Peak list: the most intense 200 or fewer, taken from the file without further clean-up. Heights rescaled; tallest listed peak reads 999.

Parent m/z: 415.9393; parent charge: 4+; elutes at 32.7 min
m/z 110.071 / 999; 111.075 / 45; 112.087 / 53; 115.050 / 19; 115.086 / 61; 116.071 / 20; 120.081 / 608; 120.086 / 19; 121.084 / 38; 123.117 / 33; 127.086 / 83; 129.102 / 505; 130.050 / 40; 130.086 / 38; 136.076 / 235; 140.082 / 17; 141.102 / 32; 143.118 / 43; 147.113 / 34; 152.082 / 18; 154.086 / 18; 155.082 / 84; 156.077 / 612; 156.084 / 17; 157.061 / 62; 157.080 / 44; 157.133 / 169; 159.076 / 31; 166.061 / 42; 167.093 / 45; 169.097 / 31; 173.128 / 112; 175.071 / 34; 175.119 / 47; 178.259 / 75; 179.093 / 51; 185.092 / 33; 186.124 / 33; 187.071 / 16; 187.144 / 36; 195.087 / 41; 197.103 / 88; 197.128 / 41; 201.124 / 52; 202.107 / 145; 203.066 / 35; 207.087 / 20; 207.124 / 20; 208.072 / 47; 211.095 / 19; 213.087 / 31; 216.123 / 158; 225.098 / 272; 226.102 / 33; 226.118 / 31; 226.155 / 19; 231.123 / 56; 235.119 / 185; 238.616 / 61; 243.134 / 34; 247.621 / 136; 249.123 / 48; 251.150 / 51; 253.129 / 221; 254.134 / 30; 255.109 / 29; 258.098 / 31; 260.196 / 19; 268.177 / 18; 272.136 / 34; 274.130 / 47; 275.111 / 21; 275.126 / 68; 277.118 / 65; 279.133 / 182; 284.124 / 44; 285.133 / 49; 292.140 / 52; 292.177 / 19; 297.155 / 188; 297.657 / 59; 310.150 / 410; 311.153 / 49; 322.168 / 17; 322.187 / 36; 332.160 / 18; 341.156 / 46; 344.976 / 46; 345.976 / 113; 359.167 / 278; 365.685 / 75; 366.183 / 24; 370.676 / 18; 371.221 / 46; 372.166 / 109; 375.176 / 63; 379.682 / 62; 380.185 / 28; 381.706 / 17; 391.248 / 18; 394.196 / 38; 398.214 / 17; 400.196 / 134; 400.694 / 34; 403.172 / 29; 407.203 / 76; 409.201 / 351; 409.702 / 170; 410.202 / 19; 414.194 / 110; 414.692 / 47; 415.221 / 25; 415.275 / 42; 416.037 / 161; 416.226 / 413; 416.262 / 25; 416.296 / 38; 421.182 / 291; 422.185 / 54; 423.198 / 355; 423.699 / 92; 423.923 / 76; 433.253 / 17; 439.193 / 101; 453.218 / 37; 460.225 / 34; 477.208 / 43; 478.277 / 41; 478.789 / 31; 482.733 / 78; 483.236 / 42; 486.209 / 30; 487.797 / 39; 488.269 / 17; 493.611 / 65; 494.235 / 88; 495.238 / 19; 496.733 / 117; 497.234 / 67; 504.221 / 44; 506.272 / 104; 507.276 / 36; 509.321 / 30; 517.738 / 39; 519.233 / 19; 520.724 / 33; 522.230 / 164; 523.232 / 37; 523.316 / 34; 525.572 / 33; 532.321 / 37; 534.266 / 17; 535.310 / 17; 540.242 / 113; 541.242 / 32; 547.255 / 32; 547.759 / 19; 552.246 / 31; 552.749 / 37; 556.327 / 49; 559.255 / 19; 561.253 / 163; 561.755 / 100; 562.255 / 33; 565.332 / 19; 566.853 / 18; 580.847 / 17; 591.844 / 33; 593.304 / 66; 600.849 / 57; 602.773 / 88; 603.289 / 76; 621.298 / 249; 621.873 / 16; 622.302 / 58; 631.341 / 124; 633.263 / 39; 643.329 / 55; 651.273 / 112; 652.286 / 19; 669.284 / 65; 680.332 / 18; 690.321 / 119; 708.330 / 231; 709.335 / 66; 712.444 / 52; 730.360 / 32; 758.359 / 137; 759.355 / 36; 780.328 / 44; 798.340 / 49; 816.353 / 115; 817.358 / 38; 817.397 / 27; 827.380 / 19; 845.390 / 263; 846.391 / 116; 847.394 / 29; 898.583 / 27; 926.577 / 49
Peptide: SDRYVSHFETEGPH
How sure: 0.99
Calculated monoisotopic mass: 1659.7277 Da
Error: +0.2 ppm
Bonds covered: 12 of 13
Measured neutral mass: 1659.728 Da
Identified fragments:
ion	m/z
y1	156.077
y2	253.129
y3	310.150
y4	439.193
y5	540.242
y6	669.284
y7	816.353
y8++	477.208
y9++	520.724
b2	203.066
b3	359.167
b4	522.230
b5	621.298
b6	708.330
b7	845.390
b7++	423.198
b8++	496.733
b9++	561.253
y2-H2O	235.119
y3-H2O	292.140
y4-H2O	421.182
y4-H2O++	211.095
y6-H2O	651.273
y7-H2O	798.340
b3-H2O	341.156
b4-H2O	504.221
b5-H2O	603.289
b6-H2O	690.321
b7-H2O	827.380
b7-H2O++	414.194
b9-H2O++	552.246
b10-H2O++	602.773
a2	175.071
a4	494.235
a5	593.304
a6	680.332
a7	817.397
GP-CO internal	127.086
GP internal	155.082
EG-CO internal	159.076
EG internal	187.071
SH-CO internal	197.103
SH-H2O internal	207.087
SH internal	225.098
FE-CO internal	249.123
DR internal	272.136
FE internal	277.118
EGP internal	284.124
HF internal	285.133
SHF internal	372.166
RYVS internal	506.272
DRYV internal	534.266
H immonium	110.071
R-NH3 immonium	112.087
F immonium	120.081
Y immonium	136.076
H immonium isotope	111.075
F immonium isotope	121.084
GP internal isotope	156.084
y1 isotope	157.080
SH internal isotope	226.102
y2 isotope	254.134
y3 isotope	311.153
b7-H2O++ isotope	414.692
y4-H2O isotope	422.185
b7++ isotope	423.699
a4 isotope	495.238
b8++ isotope	497.234
RYVS internal isotope	507.276
b4 isotope	523.232
y5 isotope	541.242
b9-H2O++ isotope	552.749
b9++ isotope	561.755
b9++ 2nd isotope	562.255
b5 isotope	622.302
b6 isotope	709.335
y7 isotope	817.358
b7 isotope	846.391
b7 2nd isotope	847.394

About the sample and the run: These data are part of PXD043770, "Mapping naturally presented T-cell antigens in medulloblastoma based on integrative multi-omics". Source organism: Homo sapiens. Sample details: material: brain tumor tissue; clinical group: medulloblastoma; extract: HLA class II immunoprecipitation (Tü39 and L243). A protease was not used on the sample before the peptides were measured. Precursors were fragmented using HCD; instrument: Orbitrap Fusion Lumos.